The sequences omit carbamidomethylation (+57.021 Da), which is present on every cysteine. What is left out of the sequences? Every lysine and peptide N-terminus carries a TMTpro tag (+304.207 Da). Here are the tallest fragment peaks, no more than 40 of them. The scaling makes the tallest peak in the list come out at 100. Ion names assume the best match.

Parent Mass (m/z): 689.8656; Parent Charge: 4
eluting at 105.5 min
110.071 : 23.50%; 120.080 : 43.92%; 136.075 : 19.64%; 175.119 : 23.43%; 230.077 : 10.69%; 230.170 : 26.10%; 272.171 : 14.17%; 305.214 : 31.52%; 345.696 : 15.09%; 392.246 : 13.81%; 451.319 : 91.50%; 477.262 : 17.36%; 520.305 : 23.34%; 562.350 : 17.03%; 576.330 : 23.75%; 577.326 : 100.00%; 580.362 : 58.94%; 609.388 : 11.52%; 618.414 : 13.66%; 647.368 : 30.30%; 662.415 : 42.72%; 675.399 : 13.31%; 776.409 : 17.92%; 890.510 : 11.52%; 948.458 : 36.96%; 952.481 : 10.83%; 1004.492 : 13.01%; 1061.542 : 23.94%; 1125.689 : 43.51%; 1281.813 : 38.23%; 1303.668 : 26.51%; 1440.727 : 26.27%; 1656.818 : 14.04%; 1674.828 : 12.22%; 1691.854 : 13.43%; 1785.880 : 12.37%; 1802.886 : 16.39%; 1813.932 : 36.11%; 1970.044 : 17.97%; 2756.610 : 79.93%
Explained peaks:
H immonium	110.071
F immonium	120.080
whole tag	305.214
y1	451.319
b2	477.262
y2-H2O	562.350
b3	576.330
y2	580.362
b4	647.368
b5	776.409
b7	948.458
b8	1061.542
b10	1303.668
b11	1440.727
b13-H2O	1656.818
b13	1674.828
b14	1802.886
Peptide: GDVAEGDLIEHFSQFGAVEK 99%
PTMs: only the fixed ones | Mass error: +0.7 ppm | Backbone bonds with an ion: 12 of 19 | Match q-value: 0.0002 | Species: Mus musculus | Precursor neutral mass: 2755.433 Da | Residues whose order the peaks leave open: G1-D2, G6-D7, I9-E10, F12-S13, F15-V18

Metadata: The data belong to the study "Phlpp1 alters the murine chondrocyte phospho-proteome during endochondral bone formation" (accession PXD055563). Sampled organism(s): Mus musculus. The sample: material: chondrocytes; extract: phosphopeptide enriched (Fe-NTA); fraction: 11. The digest was prepared with trypsin. Instrument of acquisition: Orbitrap Fusion Lumos.